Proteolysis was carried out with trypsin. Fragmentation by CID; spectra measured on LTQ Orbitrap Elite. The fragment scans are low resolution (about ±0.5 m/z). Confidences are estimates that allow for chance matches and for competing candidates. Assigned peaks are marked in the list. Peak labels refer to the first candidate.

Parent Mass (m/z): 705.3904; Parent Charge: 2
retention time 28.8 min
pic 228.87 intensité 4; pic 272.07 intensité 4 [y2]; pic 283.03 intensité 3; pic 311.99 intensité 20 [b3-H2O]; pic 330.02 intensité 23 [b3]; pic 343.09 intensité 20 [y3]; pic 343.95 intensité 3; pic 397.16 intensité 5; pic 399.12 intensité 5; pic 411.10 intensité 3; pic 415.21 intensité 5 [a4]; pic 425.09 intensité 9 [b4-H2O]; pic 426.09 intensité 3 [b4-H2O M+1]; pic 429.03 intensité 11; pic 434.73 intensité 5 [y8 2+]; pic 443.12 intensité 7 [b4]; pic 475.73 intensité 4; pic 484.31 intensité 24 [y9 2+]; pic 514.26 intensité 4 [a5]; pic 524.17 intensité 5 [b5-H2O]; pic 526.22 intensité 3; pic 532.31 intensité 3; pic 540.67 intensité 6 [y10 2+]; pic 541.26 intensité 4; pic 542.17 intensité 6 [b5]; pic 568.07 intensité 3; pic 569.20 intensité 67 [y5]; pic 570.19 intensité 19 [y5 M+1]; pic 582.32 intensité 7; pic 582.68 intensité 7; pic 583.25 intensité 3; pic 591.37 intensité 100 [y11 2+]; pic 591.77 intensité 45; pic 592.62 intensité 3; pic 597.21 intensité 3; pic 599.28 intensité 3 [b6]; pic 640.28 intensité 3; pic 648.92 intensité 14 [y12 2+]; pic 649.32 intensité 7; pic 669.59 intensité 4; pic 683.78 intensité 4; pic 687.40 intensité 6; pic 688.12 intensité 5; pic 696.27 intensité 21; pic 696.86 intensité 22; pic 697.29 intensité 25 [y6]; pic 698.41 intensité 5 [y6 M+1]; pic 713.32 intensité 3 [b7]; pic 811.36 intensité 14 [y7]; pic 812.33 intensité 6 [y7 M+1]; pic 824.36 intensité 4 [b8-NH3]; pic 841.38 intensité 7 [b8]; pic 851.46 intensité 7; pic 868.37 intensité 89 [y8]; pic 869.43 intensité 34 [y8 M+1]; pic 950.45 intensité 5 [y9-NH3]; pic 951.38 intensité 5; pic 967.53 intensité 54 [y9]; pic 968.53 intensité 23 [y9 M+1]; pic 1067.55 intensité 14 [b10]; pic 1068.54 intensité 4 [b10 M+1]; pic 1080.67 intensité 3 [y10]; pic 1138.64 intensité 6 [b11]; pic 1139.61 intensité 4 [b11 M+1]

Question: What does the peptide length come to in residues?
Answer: A total of 13 residues.

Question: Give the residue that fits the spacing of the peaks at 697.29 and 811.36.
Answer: The spacing comes out at 114.07. That corresponds to asparagine (N), residue mass 114.04.

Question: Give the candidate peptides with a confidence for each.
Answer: IDTIVGNKPEAPR
Posterior probability: 99%